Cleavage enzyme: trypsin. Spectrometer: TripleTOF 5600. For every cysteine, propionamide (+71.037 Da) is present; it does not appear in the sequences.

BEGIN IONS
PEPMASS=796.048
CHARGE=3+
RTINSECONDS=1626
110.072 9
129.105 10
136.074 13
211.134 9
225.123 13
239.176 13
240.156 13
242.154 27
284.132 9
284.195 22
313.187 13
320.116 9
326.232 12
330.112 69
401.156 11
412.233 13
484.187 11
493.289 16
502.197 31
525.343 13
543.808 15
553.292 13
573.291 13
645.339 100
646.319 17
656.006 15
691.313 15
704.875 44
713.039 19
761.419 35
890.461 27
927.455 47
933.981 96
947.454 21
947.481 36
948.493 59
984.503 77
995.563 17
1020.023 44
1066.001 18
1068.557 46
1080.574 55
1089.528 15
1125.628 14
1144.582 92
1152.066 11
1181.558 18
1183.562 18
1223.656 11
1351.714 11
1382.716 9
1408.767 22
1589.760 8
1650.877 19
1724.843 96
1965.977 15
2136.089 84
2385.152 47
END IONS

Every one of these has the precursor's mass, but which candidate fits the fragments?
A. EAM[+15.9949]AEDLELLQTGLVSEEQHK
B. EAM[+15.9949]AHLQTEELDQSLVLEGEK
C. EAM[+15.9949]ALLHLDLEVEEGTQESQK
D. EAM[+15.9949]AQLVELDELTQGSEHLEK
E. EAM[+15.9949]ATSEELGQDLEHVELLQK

E, which is EAM[+15.9949]ATSEELGQDLEHVELLQK.

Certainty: confident
Fragment annotation:
110.072,immonium H
330.112,b_3-H2O
401.156,b_4-H2O
502.197,b_5-H2O
704.875,y_12++
761.419,y_13++
890.461,y_15++
933.981,y_16++
984.503,y_17++
995.563,y_8
1020.023,y_18++
1223.656,y_10
1351.714,y_11
1408.767,y_12
1650.877,y_14